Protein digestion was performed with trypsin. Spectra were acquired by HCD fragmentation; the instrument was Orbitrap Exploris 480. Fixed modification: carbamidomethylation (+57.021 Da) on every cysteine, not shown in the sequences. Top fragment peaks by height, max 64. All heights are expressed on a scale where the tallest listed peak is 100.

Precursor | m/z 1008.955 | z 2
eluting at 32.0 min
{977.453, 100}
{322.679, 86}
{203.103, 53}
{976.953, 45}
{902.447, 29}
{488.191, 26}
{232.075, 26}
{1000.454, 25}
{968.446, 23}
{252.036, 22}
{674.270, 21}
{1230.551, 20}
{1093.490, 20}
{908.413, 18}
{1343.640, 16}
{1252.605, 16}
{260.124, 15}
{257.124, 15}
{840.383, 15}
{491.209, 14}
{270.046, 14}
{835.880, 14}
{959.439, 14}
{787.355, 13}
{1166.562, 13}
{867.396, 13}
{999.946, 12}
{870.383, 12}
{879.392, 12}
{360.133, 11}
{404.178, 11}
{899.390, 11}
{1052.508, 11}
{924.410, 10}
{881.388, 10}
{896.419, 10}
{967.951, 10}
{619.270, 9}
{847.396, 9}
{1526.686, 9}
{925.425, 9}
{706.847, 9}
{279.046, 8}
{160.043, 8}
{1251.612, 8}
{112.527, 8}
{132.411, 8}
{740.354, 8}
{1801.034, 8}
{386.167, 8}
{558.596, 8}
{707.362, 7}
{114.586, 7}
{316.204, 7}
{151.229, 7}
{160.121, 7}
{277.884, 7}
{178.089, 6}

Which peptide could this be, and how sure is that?
ACQQWLHKQAM[Oxidation]QSGSGPS (prob. 0.99)

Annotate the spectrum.
203.10 y2 | 232.08 b2 | 260.12 y3 | 360.13 b3 | 386.17 y5-H2O | 404.18 y5 | 488.19 b4 | 491.21 y6 | 619.27 y7 | 674.27 b5 | 787.36 b6 | 835.88 b14++ | 870.38 b15-H2O++ | 879.39 b15++ | 896.42 a7 | 899.39 b16-NH3++ | 924.41 b7 | 976.95 prec-CH4SO++ | 977.45 prec-CH4SO++ isotope | 999.95 prec-H2O++ | 1000.45 prec-H2O++ isotope | 1052.51 b8 | 1093.49 y11 | 1230.55 y12 | 1251.61 b10 | 1343.64 y13 | 1526.69 b12

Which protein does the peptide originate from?
Napin (NAP1, P17333, Brassica napus), residues 59 to 76 (other genes whose proteins hold it: 16).

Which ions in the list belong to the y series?
y2, y3, y5, y6, y7, y11, y12 and y13.

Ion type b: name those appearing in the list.
b2, b3, b4, b5, b6, b7, b8, b10, b12, b14 and b15.